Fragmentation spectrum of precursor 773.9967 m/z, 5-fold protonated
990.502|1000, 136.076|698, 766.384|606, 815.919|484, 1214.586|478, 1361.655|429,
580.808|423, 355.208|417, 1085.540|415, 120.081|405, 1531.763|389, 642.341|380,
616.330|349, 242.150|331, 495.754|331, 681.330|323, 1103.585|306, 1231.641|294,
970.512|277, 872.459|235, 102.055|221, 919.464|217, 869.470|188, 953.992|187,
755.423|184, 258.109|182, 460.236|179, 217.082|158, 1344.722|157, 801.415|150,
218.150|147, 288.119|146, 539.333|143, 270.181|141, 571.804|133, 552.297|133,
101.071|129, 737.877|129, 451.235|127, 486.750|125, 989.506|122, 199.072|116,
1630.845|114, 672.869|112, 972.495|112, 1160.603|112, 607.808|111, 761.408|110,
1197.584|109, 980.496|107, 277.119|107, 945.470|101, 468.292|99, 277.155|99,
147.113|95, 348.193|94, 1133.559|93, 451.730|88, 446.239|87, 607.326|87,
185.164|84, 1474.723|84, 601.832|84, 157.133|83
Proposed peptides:
#1 TDLRFQSAAIGALQEASEAYLVGLFEDTNLCAIHAK | high, 99%
Molecular formula: C171H269N45O55S
Error: +3.0 ppm
Intensity explained: 96%
Backbone bonds with an ion: 27 of 35
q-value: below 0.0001
Peak labels:
| m/z | ion |
|---|---|
| 147.113 | y1 |
| 218.150 | y2 |
| 355.208 | y3 |
| 468.292 | y4 |
| 539.333 | y5 |
| 642.341 | y6 |
| 755.423 | y7 |
| 869.470 | y8 |
| 970.512 | y9 |
| 1085.540 | y10 |
| 1214.586 | y11 |
| 1361.655 | y12 |
| 681.330 | y12(2+) |
| 1474.723 | y13 |
| 737.877 | y13(2+) |
| 1531.763 | y14 |
| 766.384 | y14(2+) |
| 1630.845 | y15 |
| 815.919 | y15(2+) |
| 872.459 | y16(2+) |
| 953.992 | y17(2+) |
| 989.506 | y18(2+) |
| 1197.584 | y22(2+) |
| 217.082 | b2 |
| 919.464 | b8 |
| 460.236 | b8(2+) |
| 990.502 | b9 |
| 495.754 | b9(2+) |
| 1103.585 | b10 |
| 552.297 | b10(2+) |
| 1160.603 | b11 |
| 580.808 | b11(2+) |
| 1231.641 | b12 |
| 616.330 | b12(2+) |
| 1344.722 | b13 |
| 672.869 | b13(2+) |
| 801.415 | b15(2+) |
| 980.496 | b19(2+) |
| 945.470 | y17-17(2+) |
| 199.072 | b2-18 |
| 451.235 | b8-18(2+) |
| 972.495 | b9-18 |
| 486.750 | b9-18(2+) |
| 571.804 | b11-18(2+) |
| 607.326 | b12-18(2+) |
| 607.808 | b12-17(2+) |
| 242.150 | internal LQ |
| 258.109 | internal QE |
| 270.181 | internal LVG |
| 277.119 | internal FE |
| 277.155 | internal YL |
| 288.119 | internal EAS |
| 348.193 | internal AYL |
| 101.071 | immonium Q |
| 102.055 | immonium E |
| 120.081 | immonium F |
| 136.076 | immonium Y |

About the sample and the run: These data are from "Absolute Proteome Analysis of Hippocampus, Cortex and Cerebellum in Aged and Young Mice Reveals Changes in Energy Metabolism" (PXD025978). Sampled organism(s): Mus musculus. The sample: strain: C57BL/10J; extract: SDS lysate, MED FASP LysC and trypsin digest. The protease here was trypsin. MS2 spectra: HCD, acquired on Q Exactive HF.